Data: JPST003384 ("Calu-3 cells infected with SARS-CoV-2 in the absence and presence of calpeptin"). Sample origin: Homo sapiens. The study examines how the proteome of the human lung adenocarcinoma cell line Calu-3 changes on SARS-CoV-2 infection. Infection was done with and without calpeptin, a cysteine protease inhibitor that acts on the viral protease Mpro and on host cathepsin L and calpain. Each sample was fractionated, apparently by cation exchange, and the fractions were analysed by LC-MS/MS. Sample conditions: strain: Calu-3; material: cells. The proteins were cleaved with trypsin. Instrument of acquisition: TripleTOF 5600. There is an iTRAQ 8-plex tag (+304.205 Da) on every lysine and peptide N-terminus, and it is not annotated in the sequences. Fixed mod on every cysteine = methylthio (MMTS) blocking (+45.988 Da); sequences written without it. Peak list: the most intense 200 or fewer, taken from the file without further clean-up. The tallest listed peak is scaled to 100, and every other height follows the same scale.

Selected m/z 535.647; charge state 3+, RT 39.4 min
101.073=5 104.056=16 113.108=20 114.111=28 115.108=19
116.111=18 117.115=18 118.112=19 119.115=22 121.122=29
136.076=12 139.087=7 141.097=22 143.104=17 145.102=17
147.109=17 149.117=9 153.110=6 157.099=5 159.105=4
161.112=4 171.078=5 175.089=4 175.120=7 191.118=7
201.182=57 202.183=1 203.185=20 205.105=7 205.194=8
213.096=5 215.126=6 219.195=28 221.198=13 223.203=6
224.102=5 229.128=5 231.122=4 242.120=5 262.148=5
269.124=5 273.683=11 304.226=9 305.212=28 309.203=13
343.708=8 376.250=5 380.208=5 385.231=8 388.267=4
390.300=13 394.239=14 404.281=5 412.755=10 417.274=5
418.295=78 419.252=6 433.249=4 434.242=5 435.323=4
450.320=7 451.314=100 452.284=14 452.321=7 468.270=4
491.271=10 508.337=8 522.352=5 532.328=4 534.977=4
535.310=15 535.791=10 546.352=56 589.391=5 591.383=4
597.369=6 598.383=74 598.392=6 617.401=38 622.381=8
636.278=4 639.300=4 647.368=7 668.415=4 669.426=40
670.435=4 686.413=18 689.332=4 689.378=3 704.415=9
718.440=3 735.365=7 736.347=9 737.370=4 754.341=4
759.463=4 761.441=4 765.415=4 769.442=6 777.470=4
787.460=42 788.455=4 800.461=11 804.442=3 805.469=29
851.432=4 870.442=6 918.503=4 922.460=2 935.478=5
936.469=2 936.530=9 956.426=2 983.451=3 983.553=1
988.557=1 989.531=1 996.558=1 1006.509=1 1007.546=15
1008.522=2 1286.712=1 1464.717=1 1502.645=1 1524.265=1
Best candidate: IQASTMAFK
Match confidence: 0.99
Mods: only the fixed ones | Molecular formula: C58[13C]14H121N17[15N]2O19S | Intensity explained: 52% | Bond coverage: 8 of 8 | Protein's organism: Homo sapiens | Residues whose order the peaks leave open: none
Marked peaks: 451.314 y_1; 598.383 y_2; 669.426 y_3; 800.461 y_4; 988.557 y_6; 418.295 b_1; 546.352 b_2; 617.401 b_3; 704.415 b_4; 805.469 b_5; 1007.546 b_7; 686.413 b_4-18; 787.460 b_5-18; 918.503 b_6-18; 989.531 b_7-18; 390.300 a_1; 589.391 a_3; 777.470 a_5; 305.212 tag ion; 113.108 reporter ion; 114.111 reporter ion; 115.108 reporter ion; 116.111 reporter ion; 117.115 reporter ion; 118.112 reporter ion; 119.115 reporter ion; 121.122 reporter ion; 452.321 y_1 iso1; 670.435 y_3 iso1